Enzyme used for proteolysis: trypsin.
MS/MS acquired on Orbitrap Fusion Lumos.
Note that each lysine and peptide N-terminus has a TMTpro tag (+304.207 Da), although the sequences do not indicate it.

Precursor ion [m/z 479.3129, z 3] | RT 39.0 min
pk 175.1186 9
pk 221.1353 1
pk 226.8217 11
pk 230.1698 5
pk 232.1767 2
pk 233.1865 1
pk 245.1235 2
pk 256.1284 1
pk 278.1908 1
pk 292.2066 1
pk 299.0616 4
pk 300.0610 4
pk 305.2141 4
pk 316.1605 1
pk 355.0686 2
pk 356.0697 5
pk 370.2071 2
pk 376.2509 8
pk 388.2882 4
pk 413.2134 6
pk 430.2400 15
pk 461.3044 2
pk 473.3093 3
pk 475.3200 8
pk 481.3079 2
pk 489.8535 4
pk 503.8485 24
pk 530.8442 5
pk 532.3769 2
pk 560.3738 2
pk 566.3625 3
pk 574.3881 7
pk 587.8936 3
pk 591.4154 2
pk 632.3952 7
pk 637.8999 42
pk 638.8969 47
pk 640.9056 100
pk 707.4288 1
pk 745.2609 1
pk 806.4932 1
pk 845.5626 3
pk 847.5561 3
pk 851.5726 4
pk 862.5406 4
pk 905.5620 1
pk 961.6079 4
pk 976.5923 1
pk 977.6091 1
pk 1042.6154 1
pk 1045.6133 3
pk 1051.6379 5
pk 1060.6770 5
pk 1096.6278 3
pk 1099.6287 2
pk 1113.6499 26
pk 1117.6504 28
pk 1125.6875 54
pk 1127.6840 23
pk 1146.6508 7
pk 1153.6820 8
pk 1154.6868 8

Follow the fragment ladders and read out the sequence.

Charge 3+ and m/z 479.3129 put the neutral mass of the precursor at 1434.917 Da.

Starting from water plus a proton (19.018), the y series reads from the C-terminus:
y1 175.1186: +156.1008 = R
y ion 430.2400: +255.1214 = an unassigned stretch
y ion 862.5406: +432.3006 = K(+304.21)
y ion 961.6079: +99.0673 = V
y ion 1060.6770: +99.0691 = V
Delta mass, final y ion to intact peptide (MH+): 375.25 = A with the terminal +304.21

Reading from the N-terminal end, the b series starts at a proton (1.007):
b1 376.2509: +375.2436 = A with the terminal +304.21
b2 475.3200: +99.0691 = V
b3 574.3881: +99.0681 = V

Reading, N- to C-terminus: AVVK<255.1214>R (unresolved stretches are given as masses).

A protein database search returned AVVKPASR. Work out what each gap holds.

255.1214 Da is PAS, whose residues add up to 255.122.
Calculated mass 1434.917 Da; observed 1434.917 Da.

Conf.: 99%
Fragment annotation:
b4++: 503.8485
y4: 430.2400
y1: 175.1186
b2: 475.3200
b1: 376.2509
b3: 574.3881
y4-NH3: 413.2134
y7: 1060.6770
y7++: 530.8442
y5: 862.5406
intact tag: 305.2141
y6: 961.6079
b6++: 587.8936
parent-H2O+++: 473.3093
y2-NH3: 245.1235
y6++: 481.3079
y3-NH3: 316.1605